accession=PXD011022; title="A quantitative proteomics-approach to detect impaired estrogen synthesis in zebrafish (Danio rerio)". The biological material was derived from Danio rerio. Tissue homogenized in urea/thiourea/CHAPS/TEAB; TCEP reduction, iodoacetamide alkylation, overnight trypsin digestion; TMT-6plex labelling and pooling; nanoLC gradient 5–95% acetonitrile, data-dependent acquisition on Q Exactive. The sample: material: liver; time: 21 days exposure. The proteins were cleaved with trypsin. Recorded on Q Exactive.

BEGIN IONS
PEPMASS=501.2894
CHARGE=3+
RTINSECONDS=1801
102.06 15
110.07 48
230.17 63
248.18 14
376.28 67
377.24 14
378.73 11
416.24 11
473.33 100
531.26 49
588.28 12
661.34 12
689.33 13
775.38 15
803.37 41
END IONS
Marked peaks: y1 (376.28); y2 (473.33); b2 (416.24); b3 (531.26); b4 (588.28); b5 (689.33); b6 (803.37); a6 (775.38); whole tag (230.17)
Top hit: [+229.1629]-DADGTNLLPK[+229.1629]
Est. probability: 0.99
Modifications: a TMT 6/10/11-plex tag on the N-terminus and a TMT 6/10/11-plex tag on K10
Theoretical neutral mass: 1500.8554 Da
Error: -6.0 ppm
Bonds covered: 7 of 9
From protein: 6-phosphogluconate dehydrogenase, decarboxylating (pgd, F1Q883)
Species: Danio rerio